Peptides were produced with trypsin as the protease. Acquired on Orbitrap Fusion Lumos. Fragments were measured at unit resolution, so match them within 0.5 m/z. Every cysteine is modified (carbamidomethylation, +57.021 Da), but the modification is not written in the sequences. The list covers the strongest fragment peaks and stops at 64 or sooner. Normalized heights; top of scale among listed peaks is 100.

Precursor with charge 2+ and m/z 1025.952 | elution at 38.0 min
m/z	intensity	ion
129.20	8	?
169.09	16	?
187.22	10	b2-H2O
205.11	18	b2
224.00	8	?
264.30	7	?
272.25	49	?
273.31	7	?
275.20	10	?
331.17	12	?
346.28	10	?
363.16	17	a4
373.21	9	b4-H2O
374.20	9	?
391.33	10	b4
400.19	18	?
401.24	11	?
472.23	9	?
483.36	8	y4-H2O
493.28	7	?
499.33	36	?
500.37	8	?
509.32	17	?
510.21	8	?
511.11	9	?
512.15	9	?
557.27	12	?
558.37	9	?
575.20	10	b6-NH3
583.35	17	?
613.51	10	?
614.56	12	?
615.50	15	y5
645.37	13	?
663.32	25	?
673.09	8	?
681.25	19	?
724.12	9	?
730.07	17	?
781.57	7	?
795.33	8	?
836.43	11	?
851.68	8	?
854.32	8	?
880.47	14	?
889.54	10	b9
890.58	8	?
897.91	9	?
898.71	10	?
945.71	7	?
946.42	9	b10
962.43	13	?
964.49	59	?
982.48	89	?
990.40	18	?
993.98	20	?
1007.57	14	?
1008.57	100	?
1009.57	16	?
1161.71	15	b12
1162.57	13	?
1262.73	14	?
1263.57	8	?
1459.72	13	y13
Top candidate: GM[+15.9949]GESNPVTGNTCDNVK[+27.9949]AR
Match confidence: outside chance, 35%
Other possibilities: -
Measured neutral mass: 2049.889 Da